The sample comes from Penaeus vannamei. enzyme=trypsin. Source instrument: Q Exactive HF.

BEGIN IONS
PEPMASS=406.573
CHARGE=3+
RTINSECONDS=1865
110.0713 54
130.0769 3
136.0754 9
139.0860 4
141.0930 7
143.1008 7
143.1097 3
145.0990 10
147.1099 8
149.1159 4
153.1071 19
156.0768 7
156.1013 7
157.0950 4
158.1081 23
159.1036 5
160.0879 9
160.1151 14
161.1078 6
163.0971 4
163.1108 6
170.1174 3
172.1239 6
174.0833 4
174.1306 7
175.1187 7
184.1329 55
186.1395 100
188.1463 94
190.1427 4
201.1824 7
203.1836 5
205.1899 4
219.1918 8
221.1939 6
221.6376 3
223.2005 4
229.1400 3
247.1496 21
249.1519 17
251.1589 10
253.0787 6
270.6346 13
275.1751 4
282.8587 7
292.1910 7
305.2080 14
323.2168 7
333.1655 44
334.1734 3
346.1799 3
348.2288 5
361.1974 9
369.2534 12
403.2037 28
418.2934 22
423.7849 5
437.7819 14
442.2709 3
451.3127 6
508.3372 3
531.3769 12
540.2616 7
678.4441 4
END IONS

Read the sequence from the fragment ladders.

Precursor m/z = 406.573, charge = 3+, neutral mass = 1216.697 Da.

y ladder (C-terminus first), start = water + proton (19.018):
y1 175.1187: +156.1009 = R
y(n) 346.1799: +171.0612 = possibly G + N (order not shown)
y(n) 403.2037: +57.0238 = G
y(n) 540.2616: +137.0579 = H
From the final y ion to the full peptide (MH+): 677.44 = an open gap

b series, reading in from the N-terminus, initial value a proton (1.007):
b1 418.2934: +417.2861 = L/I with the terminal +304.21
b2 531.3769: +113.0835 = L/I
b3 678.4441: +147.0672 = F

These singly charged ions give only part of the sequence: [iTRAQ8plex]-LLFHG(171.0612 Da)R. L is written for L/I.

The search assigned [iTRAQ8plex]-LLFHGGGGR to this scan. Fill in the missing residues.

GGG accounts for the 171.0612 gap (calc. 171.064).
Calculated mass 1216.698 Da; observed 1216.697 Da.

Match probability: 0.98
Assigned peaks: 110.0713 (H immonium), 175.1187 (y1), 270.6346 (y6++), 346.1799 (y4), 403.2037 (y5), 418.2934 (b1), 531.3769 (b2), 540.2616 (y6), 678.4441 (b3)